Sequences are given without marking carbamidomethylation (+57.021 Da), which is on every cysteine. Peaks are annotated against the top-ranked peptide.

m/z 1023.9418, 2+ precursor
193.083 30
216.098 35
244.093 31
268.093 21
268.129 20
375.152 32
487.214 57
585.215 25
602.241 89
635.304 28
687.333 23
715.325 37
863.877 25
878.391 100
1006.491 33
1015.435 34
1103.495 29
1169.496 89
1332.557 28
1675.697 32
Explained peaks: 193.083 y2+, 216.098 a2+, 244.093 b2+, 375.152 y4-H2O+, 487.214 b4+, 585.215 b5-NH3+, 602.241 b5+, 687.333 a6+, 715.325 b6+, 878.391 b7+, 1006.491 b8+, 1015.435 p-NH3++, 1103.495 b9-H2O+, 1169.496 y12+, 1332.557 y13+, 1675.697 y16+
Candidates, best first: {"NEKDDLYKDSSGNTSAESS": 0.90}
Molecular formula: C81H127N23O39
Precursor mass error: +1.4 ppm
Bonds covered: 8 of 18
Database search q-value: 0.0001
Order taken from the database: N1-E2, D9-E17

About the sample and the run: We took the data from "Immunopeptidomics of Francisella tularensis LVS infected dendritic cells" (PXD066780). Proteolytic digestion was not part of the sample preparation. Spectra from Q Exactive.